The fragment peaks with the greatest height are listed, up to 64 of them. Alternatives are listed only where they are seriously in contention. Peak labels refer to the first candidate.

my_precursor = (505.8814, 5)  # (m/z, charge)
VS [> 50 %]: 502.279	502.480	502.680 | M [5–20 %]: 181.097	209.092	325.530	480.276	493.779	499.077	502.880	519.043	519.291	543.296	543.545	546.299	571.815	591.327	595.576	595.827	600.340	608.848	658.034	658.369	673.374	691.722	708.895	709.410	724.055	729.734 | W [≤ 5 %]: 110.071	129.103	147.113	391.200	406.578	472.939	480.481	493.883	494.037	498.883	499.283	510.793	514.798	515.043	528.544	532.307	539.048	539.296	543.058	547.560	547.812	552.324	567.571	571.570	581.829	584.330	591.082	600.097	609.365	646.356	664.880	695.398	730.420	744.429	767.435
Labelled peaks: 502.480 p-NH3^5, 502.279 p-H2O^5, 502.680 p-NH3^5 isotope, 209.092 b2-NH3+, 673.374 y11++, 543.296 y9-H2O++, 729.734 y19+++, 658.369 y17+++ isotope, 691.722 y18+++, 708.895 y12++, 502.880 p-NH3^5 2nd isotope, 608.848 y10++, 546.299 b10-H2O++, 658.034 y17+++, 600.340 y10-NH3++, 325.530 y8+++, 129.103 y1-H2O+, 581.829 b11-H2O++, 767.435 y20+++, 472.939 y12+++, 147.113 y1+
Likeliest peptide: QPLNTTRINAAEIESRVRELSK
Probability: 90%
Other possibilities: none
Elemental formula: C106H185N35O36
Precursor error: -0.6 ppm
Protein's organism: Homo sapiens

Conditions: Sample species: Homo sapiens. Protease for the digest: trypsin. Ions fragmented via HCD.